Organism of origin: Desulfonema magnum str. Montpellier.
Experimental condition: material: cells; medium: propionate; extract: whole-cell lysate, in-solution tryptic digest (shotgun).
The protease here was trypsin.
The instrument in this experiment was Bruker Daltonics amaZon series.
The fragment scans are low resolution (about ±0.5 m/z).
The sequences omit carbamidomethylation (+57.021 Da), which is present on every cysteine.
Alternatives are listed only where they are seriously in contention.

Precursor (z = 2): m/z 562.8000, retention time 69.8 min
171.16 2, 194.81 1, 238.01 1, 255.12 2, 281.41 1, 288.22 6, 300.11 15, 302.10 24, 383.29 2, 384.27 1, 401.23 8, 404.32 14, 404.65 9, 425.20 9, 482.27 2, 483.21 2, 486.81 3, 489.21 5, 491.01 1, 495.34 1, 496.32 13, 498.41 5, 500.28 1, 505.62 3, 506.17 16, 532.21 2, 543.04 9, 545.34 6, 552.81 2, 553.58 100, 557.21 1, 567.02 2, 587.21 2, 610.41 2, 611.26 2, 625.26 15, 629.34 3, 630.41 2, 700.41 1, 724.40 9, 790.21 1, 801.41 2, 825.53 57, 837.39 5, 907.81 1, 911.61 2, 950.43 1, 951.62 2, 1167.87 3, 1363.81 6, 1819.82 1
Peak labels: 288.22 -> y_2; 300.11 -> b_2; 401.23 -> b_3; 404.32 -> y_7-H2O++; 425.20 -> y_3; 482.27 -> b_4-H2O; 496.32 -> y_4; 500.28 -> b_4; 506.17 -> y_8++; 553.58 -> p-H2O++; 611.26 -> b_5-H2O; 625.26 -> y_5; 629.34 -> b_5; 700.41 -> b_6; 724.40 -> y_6; 825.53 -> y_7; 837.39 -> b_7
Peptide candidates: {"IWTVEAHLR": 0.99}
Elemental formula: C52H81N15O13
Monoisotopic mass: 1123.6138 Da
Precursor error: -25.2 ppm
Share of listed intensity explained: 71%
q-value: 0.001
Taxon: Desulfonema magnum
Order taken from the database: L8-R9